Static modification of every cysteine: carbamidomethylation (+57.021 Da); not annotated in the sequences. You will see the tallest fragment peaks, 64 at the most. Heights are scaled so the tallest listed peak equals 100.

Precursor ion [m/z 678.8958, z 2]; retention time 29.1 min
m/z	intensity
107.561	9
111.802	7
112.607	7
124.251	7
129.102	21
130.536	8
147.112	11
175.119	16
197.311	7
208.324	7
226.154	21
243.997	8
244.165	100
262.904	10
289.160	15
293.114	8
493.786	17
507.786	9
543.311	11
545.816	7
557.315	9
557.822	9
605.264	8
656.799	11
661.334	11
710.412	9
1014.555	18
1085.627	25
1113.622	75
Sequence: SGTRKEELLVPK, high, 90%
Mods: none
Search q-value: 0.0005
Protein match: Transcription termination factor Rho (rho, A0ABM5M231)
Organism: Bacillus atrophaeus
Peak identities:
y1+	147.112
y2+	244.165
b9+	1014.555
b9++	507.786
b10+	1113.622
b10++	557.315
y1-H2O+	129.102
y2-H2O+	226.154
a10+	1085.627
b10++ M+1	557.822

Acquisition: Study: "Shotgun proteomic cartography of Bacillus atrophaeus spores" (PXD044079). Sample origin: Bacillus atrophaeus ATCC 9372. Recorded for this sample: strain: ATCC 9372; material: spores; extract: SDS-PAGE single band, trypsin digest. Protease: trypsin. Instrument of acquisition: Q Exactive HF.